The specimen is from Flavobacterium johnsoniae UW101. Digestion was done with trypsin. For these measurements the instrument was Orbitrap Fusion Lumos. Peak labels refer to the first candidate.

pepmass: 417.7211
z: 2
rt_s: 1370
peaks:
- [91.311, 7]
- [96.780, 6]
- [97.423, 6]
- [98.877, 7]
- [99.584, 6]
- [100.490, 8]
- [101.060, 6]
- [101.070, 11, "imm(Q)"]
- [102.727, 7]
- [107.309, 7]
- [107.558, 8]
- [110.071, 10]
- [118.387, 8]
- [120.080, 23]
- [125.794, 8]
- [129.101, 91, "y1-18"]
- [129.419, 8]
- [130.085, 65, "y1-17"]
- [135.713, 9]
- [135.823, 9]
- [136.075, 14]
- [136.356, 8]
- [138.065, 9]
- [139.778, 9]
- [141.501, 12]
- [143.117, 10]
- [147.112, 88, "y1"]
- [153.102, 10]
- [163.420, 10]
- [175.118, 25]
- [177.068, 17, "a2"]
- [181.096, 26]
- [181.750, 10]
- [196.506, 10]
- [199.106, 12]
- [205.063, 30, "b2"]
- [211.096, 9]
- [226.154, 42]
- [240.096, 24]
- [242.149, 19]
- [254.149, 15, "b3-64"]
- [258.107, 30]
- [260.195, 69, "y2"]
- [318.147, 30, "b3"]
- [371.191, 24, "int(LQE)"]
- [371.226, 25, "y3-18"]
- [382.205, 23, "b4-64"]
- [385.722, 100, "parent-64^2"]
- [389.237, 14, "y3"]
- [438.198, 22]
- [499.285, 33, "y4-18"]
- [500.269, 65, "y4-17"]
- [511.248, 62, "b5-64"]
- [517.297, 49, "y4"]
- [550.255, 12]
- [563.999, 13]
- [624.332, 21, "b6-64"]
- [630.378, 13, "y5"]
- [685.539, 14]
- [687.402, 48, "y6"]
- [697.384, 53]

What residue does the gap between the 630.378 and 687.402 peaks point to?
Gap: 57.024 | Match: glycine (G) | Residue mass: 57.021

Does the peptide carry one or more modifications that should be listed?
Yes, it carries oxidation on M1.

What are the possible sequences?
1) M[Oxidation]GLQEIK | 0.99

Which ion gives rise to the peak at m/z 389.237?
At m/z 389.237: y3, corresponding to the last 3 residues (EIK), charge 1+.

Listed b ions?
b2 and b3.

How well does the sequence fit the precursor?
The error is -4.8 ppm, given a calculated m/z of 417.7231.

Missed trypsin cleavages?
The peptide contains none.